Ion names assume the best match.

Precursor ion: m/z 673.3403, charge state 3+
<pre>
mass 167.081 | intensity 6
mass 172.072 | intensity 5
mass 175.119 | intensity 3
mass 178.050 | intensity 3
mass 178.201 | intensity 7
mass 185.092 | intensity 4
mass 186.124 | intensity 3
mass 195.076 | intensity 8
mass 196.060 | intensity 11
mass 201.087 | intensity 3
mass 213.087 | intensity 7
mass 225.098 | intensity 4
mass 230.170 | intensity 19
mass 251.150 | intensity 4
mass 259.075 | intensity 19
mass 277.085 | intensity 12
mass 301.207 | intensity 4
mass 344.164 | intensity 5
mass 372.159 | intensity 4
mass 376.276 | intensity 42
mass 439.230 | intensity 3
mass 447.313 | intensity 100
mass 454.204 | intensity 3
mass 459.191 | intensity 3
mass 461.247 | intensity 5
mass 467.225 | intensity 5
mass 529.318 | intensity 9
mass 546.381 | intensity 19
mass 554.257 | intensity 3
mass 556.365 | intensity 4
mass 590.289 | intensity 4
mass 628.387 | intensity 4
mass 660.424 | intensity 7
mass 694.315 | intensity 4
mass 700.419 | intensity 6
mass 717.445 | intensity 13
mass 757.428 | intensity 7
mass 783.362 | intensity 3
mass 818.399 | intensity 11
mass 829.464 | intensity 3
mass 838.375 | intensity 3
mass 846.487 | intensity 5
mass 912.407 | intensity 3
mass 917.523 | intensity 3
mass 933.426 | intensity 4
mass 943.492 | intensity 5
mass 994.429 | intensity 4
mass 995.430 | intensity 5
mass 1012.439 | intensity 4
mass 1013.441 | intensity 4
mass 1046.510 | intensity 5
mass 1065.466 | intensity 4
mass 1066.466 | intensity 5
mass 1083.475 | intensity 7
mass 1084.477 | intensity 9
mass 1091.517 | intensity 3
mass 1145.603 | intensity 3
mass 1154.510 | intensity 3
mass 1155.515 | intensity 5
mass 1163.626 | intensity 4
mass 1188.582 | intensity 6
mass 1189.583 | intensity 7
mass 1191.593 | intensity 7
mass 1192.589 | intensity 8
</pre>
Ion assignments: 376.276 [y1 +K(tmt)] | 447.313 [y2 +A] | 546.381 [y3 +V] | 660.424 [y4 +N] | 717.445 [y5 +G] | 846.487 [y6 +E] | 917.523 [y7 +A] | 277.085 [b2 +EM(ox)] | 700.419 [y5-NH3] | 829.464 [y6-NH3] | 1145.603 [y10-NH3] | 213.087 [b2-CH4SO] | 259.075 [b2-H2O] | 372.159 [b3-H2O] | 459.191 [b4-H2O] | 838.375 [b7-H2O] | 1012.439 [b9-H2O] | 1083.475 [b10-H2O] | 1154.510 [b11-H2O] | 172.072 [internal-GN] | 201.087 [internal-AE] | 225.098 [internal-HS] | 251.150 [internal-LH] | 467.225 [internal-SELH] | 230.170 [whole tag] | 1013.441 [b9-H2O isotope]
ID: EM(ox)ISELHSSAAEGNVAK(tmt)
Assignment confidence: confident, 99%
Mods: oxidation on M2 and a TMT 6/10/11-plex tag on K17
Calculated mass: 2016.9989 Da
Precursor error: +0.1 ppm
Matched intensity: 61%
Backbone bonds with an ion: 8 of 16
Protein: NAD-capped RNA hydrolase NUDT12 (Nudt12, Q9DCN1)
Residues: 11-27
Taxon: Mus musculus
Observed mass: 2016.999 Da

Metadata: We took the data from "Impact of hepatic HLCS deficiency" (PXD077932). Organism: Mus musculus. Sample details: run type: fraction series; material: liver; genotype: Hlcs floxed; time: 24 h fasted; tmt mix: eGFP-injected control and iCre-injected Hlcs liver knockout; fraction: 4. The proteins underwent trypsin digestion. Acquired on Orbitrap Fusion Lumos with HCD.